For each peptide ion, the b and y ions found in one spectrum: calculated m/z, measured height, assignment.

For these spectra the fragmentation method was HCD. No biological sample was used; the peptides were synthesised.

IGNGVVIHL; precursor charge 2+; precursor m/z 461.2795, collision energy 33
132.102:26 (y1+);
171.113:227 (b2+);
269.161:999 (y2+);
285.156:36 (b3+);
342.177:30 (b4+);
382.245:316 (y3+);
395.732:15 (b8++);
441.246:26 (b5+);
481.313:298 (y4+);
540.314:42 (b6+);
580.382:62 (y5+);
637.403:159 (y6+);
751.446:127 (y7+);
790.457:46 (b8+);
808.468:532 (y8+)

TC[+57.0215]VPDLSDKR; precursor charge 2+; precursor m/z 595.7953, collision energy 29
175.119:80 (y1+);
262.086:521 (b2+);
303.214:154 (y2+);
361.154:137 (b3+);
415.722:105 (y7++);
465.256:70 (y8++);
505.273:26 (y4+);
545.271:21 (y9++);
618.357:107 (y5+);
733.384:35 (y6+);
830.437:999 (y7+);
929.505:173 (y8+)

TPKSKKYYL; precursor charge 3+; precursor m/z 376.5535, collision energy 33
132.102:999 (y1+);
199.108:151 (b2+);
295.165:327 (y2+);
327.203:95 (b3+);
335.716:42 (b6++);
414.235:65 (b4+);
417.248:93 (b7++);
465.276:227 (y7++);
498.779:52 (b8++);
513.803:585 (y8++);
586.324:276 (y4+);
714.419:277 (y5+);
801.451:497 (y6+);
929.545:311 (y7+)

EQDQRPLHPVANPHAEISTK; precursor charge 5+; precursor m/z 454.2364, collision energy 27
147.113:91 (y1+);
248.160:37 (y2+);
258.108:10 (b2+);
289.163:8 (y5++);
335.193:80 (y3+);
373.135:23 (b3+);
393.211:34 (y7++);
421.895:999 (y12+++);
441.738:184 (y8++);
448.277:61 (y4+);
467.581:55 (y13+++);
498.759:46 (y9++);
502.749:41 (b8++);
505.276:15 (y14+++);
534.278:224 (y10++);
537.626:197 (y15+++);
564.285:20 (b15+++);
577.319:70 (y5+);
583.812:116 (y11++);
607.299:18 (b16+++);
632.338:437 (y12++);
632.346:437 (y17+++);
648.356:255 (y6+);
693.350:20 (b12++);
785.415:24 (y7+);
867.432:17 (b7+);
882.468:61 (y8+);
1067.548:13 (y10+)

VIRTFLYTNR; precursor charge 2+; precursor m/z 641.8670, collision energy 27
175.119:724 (y1+);
213.160:154 (b2+);
369.261:494 (b3+);
390.210:166 (y3+);
535.791:192 (y8++);
553.273:204 (y4+);
617.377:148 (b5+);
666.357:306 (y5+);
730.461:257 (b6+);
813.425:271 (y6+);
893.524:485 (b7+);
914.473:999 (y7+);
994.572:133 (b8+);
1108.615:442 (b9+)

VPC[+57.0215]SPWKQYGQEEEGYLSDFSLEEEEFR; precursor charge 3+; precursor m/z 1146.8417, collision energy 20
175.119:98 (y1+);
197.128:60 (b2+);
322.187:199 (y2+);
357.159:129 (b3+);
444.191:189 (b4+);
451.230:134 (y3+);
580.273:179 (y4+);
593.275:19 (y9++);
666.314:31 (b11++);
709.315:278 (y5+);
727.323:188 (b6+);
730.835:106 (b12++);
750.846:89 (y12++);
795.356:235 (b13++);
832.378:57 (y13++);
838.358:442 (y6+);
855.418:78 (b7+);
859.878:438 (b14++);
860.889:246 (y14++);
888.388:235 (b15++);
925.410:62 (y15++);
951.442:299 (y7+);
969.920:646 (b16++);
983.477:79 (b8+);
989.931:44 (y16++);
1026.462:813 (b17++);
1038.474:580 (y8+);
1054.453:34 (y17++);
1069.978:219 (b18++);
1118.482:53 (y18++);
1127.491:510 (b19++);
1185.542:385 (y9+);
1201.026:212 (b20++);
1203.562:35 (b10+);
1228.524:47 (y20++);
1244.542:96 (b21++);
1292.554:133 (y21++);
1300.569:428 (y10+);
1301.084:93 (b22++);
1331.620:59 (b11+);
1356.601:53 (y22++);
1365.605:93 (b23++);
1387.601:999 (y11+);
1430.126:31 (b24++);
1460.663:56 (b12+);
1494.648:29 (b25++);
1498.167:87 (y24++);
1500.685:450 (y12+);
1541.683:51 (y25++);
1559.169:35 (b26++);
1589.705:52 (b13+);
1621.698:45 (y26++);
1632.703:36 (b27++);
1663.749:82 (y13+);
1718.748:49 (b14+);
1720.770:149 (y14+);
1775.769:22 (b15+);
1849.813:51 (y15+);
1938.833:22 (b16+);
1978.855:21 (y16+)

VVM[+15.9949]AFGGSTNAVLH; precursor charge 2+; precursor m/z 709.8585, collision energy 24
156.077:99 (y1+);
199.144:101 (b2+);
269.161:104 (y2+);
346.180:407 (b3+);
368.229:53 (y3+);
417.217:362 (b4+);
439.266:24 (y4+);
501.754:20 (y10++);
537.272:53 (y11++);
553.309:50 (y5+);
564.285:317 (b5+);
610.790:639 (y12++);
621.307:91 (b6+);
654.357:84 (y6+);
660.324:128 (y13++);
741.389:95 (y7+);
798.410:239 (y8+);
855.432:999 (y9+);
1002.500:430 (y10+);
1051.488:25 (b11+);
1073.537:391 (y11+);
1150.556:26 (b12+);
1220.573:129 (y12+);
1263.640:28 (b13+)

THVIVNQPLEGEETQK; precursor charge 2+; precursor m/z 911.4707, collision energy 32
147.113:38 (y1+);
239.114:796 (b2+);
275.171:24 (y2+);
338.182:999 (b3+);
376.219:89 (y3+);
451.266:337 (b4+);
505.262:55 (y4+);
550.335:122 (b5+);
634.304:23 (y5+);
664.378:78 (b6+);
691.326:164 (y6+);
792.436:159 (b7+);
820.368:94 (y7+);
933.452:30 (y8+);
1030.505:495 (y9+);
1131.616:36 (b10+);
1158.564:39 (y10+);
1272.607:250 (y11+);
1371.675:213 (y12+);
1484.759:215 (y13+);
1583.828:130 (y14+)

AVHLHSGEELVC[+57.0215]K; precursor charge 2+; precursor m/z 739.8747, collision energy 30
147.113:117 (y1+);
307.143:800 (y2+);
308.172:898 (b3+);
406.212:102 (y3+);
421.256:464 (b4+);
519.296:116 (y4+);
537.272:170 (b10++);
558.315:93 (b5+);
654.822:909 (y11++);
834.403:109 (y7+);
921.435:423 (y8+);
960.453:357 (b9+);
1058.494:999 (y9+);
1073.537:500 (b10+);
1171.578:164 (y10+);
1172.606:572 (b11+)